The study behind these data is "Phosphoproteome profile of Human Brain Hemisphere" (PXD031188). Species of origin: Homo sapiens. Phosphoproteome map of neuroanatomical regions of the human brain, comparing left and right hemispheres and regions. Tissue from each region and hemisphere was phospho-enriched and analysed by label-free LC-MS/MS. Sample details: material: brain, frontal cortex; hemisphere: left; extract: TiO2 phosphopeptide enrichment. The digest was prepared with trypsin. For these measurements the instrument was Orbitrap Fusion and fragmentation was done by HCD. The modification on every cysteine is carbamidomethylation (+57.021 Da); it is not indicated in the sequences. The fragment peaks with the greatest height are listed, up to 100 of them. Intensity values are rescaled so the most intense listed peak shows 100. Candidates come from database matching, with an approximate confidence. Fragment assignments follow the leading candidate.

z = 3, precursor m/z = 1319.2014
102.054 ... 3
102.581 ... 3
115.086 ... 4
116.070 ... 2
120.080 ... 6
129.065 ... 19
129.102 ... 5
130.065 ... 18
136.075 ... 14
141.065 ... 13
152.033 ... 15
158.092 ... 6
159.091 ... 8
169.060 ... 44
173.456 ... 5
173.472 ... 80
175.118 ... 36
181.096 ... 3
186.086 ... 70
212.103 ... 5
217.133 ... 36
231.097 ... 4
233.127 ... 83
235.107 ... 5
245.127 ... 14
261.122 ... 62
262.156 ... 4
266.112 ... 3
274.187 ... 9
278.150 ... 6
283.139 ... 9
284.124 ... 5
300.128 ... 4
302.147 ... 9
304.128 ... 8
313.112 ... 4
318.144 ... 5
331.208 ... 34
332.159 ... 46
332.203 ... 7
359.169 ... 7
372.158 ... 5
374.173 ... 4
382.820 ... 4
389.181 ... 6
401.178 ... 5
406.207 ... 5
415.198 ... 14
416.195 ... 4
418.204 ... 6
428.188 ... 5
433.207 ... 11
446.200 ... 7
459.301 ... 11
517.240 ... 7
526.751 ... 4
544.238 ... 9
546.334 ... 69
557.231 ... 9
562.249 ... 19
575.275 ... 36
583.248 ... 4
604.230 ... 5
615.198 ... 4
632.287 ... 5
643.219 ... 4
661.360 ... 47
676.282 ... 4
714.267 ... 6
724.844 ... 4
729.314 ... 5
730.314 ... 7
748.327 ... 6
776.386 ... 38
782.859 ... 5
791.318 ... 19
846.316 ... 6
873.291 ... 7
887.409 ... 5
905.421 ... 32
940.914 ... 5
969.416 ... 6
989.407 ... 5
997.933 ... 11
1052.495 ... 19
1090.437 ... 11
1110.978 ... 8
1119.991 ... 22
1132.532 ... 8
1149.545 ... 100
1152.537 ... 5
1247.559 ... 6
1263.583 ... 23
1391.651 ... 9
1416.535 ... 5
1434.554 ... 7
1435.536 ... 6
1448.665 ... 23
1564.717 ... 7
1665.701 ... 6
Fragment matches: 175.118 (y1), 274.187 (y2), 331.208 (y3), 459.301 (y4), 546.334 (y5), 661.360 (y6), 776.386 (y7), 905.421 (y8), 1052.495 (y9), 526.751 (y9++), 1149.545 (y10), 575.275 (y10++), 1263.583 (y11), 1391.651 (y13), 1448.665 (y14), 724.844 (y14++), 186.086 (b2), 283.139 (b3), 446.200 (b4), 517.240 (b5), 887.409 (y8-H2O), 1132.532 (y10-NH3), 1110.978 (y22-H3PO4++), 169.060 (b2-NH3), 266.112 (b3-NH3), 428.188 (b4-H2O), 729.314 (b7-H2O), 158.092 (a2), 418.204 (a4), 129.065 (internal GA), 212.103 (internal NP), 217.133 (internal PF-CO), 231.097 (internal TE), 233.127 (internal PY-CO), 235.107 (internal YA), 245.127 (internal PF), 261.122 (internal PY), 300.128 (internal GGAN), 302.147 (internal PFG), 332.159 (internal PYA), 359.169 (internal NPF), 389.181 (internal QPY), 433.207 (internal PYAT), 562.249 (internal PYATE), 748.327 (internal PYATEW), 102.054 (imm E), 120.080 (imm F), 136.075 (imm Y), 159.091 (imm W)
Likeliest peptide: GQPYATEWSDDESGNPFGGS[Phospho]ETN[Deamidated]GGANPFEDDSKGVR, probability 75%; else GQPYATEWSDDESGN[Deamidated]PFGGS[Phospho]ETNGGANPFEDDSKGVR, probability 5%; else none of these, probability 20%
Neutral mass: 3954.582 Da